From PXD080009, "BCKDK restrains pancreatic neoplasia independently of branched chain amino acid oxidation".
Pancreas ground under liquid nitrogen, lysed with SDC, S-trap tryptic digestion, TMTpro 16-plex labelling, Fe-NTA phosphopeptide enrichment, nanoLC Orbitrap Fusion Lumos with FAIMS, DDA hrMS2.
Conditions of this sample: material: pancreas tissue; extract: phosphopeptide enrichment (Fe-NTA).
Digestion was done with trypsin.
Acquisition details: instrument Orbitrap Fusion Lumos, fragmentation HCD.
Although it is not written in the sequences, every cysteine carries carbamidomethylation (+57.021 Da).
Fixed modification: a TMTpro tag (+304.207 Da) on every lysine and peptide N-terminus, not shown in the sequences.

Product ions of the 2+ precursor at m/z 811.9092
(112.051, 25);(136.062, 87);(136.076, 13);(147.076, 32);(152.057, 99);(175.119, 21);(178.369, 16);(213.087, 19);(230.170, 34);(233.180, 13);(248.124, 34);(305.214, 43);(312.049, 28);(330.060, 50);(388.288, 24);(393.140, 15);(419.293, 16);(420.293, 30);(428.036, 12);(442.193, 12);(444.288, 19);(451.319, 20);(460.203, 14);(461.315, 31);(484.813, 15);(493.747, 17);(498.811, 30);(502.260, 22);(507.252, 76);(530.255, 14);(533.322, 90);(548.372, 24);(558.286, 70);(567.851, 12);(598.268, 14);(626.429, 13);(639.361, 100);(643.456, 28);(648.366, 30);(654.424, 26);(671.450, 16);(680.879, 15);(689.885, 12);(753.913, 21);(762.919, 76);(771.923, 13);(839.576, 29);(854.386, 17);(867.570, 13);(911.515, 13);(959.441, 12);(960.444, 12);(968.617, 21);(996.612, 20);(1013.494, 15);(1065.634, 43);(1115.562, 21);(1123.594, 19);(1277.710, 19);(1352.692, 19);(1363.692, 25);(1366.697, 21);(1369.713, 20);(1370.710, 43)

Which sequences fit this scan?
RPLPVES(ph)PDTQ
How sure: 99%
Could also be: none

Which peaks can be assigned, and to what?
147.076 y1 +Q, 248.124 y2 +T, 460.203 y4 +PD, 461.315 b1 +R, 671.450 b3 +PL, 867.570 b5 +PV, 996.612 b6 +E, 498.811 b6++, 442.193 y4-H2O, 854.386 y8-H3PO4, 654.424 b3-NH3, 1065.634 b7-H3PO4, 533.322 b7-H3PO4++, 1277.710 b9-H3PO4, 639.361 b9-H3PO4++, 689.885 b10-H3PO4++, 643.456 a3, 839.576 a5, 968.617 a6, 762.919 precursor-H3PO4++, 305.214 intact tag

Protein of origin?
Krueppel-like factor 3 (Klf3, Q60980), residues 243 to 253.

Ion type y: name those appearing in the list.
y1, y2 and y4.

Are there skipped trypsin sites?
No.

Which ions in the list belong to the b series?
b1, b3, b5 and b6.